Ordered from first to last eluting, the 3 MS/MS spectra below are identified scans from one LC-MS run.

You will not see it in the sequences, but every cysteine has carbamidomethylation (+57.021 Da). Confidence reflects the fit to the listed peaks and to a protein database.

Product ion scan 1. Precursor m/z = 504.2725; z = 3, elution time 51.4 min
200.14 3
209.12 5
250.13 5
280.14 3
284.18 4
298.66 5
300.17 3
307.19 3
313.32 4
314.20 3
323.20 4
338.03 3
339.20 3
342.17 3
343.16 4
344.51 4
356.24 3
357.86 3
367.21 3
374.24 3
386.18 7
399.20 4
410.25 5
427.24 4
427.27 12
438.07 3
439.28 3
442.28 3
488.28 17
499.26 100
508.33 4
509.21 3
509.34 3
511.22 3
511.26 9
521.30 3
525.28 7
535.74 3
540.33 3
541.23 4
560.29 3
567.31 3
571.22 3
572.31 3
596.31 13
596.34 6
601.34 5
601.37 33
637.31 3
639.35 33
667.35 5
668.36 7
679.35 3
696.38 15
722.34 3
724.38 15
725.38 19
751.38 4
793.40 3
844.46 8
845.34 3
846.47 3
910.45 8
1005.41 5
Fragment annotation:
374.24: y3+ +INK
488.28: y4+ +N
601.37: y5+ +L
844.46: y7+ +GW
499.26: b4+
250.13: b4++
596.31: b5+ +P
298.66: b5++
667.35: b6+ +A
724.38: b7+ +G
910.45: b8+ +W
367.21: b3-NH3+
560.29: b10-H2O++
356.24: a3+
639.35: a6+
342.17: internal NIN
386.18: internal RND
525.28: internal PAGWL
Putative peptide: IRNDPAGWLNINK
Confidence in the match: very strong, 99%
Modifications: none | Precursor mass error: -6.3 ppm | Backbone bonds with an ion: 7 of 12 | Order not fixed by the main ion series: I1-D4, I11-K13

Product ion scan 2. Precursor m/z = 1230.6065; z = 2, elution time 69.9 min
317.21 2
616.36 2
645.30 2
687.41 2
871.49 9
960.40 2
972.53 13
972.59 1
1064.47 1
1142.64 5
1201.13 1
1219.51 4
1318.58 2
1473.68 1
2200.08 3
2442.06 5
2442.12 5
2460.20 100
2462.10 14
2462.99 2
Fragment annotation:
317.21: y3+ +IGK
616.36: y6+ +DAI
687.41: y7+ +A
871.49: y9+ +PS
972.53: y10+ +T
1142.64: y12+ +GI
2200.08: y21+
645.30: b5+
960.40: b8+ +GEE
1219.51: b10+ +CV
1318.58: b11+ +V
2460.20: prec+
Putative peptide: M[+15.9949]IQQQGEECVVGITPSADAIIGK
Confidence in the match: strong, 90%
Modifications: oxidation on M1 | Precursor mass error: -2.1 ppm | Backbone bonds with an ion: 10 of 22 | Order not fixed by the main ion series: M1-I2, G6-E8, C9-V10, G12-I13, P15-S16, D18-I20, I21-K23

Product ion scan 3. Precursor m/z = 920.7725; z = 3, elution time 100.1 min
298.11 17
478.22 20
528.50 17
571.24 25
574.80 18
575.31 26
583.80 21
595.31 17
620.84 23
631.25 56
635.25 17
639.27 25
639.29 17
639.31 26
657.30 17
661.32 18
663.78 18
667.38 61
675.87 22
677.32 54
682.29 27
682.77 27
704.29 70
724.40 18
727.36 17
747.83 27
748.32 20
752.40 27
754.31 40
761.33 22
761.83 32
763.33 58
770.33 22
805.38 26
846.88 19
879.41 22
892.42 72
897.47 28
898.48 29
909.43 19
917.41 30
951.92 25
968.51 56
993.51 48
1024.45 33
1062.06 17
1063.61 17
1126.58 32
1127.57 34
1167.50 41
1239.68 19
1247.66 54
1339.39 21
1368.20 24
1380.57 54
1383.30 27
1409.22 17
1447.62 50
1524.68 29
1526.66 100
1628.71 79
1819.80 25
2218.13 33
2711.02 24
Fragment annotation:
667.38: y5+
897.47: y7+ +TE
968.51: y8+ +A
1126.58: y10+ +GT
1239.68: y11+ +I
770.33: b6+
917.41: b7+ +F
631.25: b10++ +NDD
761.33: b12++ +FL
761.83: b12++ iso1
898.48: y7+ iso1
1127.57: y10+ iso1
Putative peptide: AM[+15.9949]HLDWFNDDFLIGTATEIFM[+15.9949]LK
Confidence in the match: strong, 90%
Modifications: oxidation on M2 and oxidation on M21 | Precursor mass error: -0.7 ppm | Backbone bonds with an ion: 8 of 22 | Order not fixed by the main ion series: A1-W6, N8-D10, F11-L12, G14-T15, T17-E18, I19-K23

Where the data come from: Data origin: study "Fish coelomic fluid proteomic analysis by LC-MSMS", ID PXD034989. Enzyme: trypsin. Spectrometer: timsTOF Pro.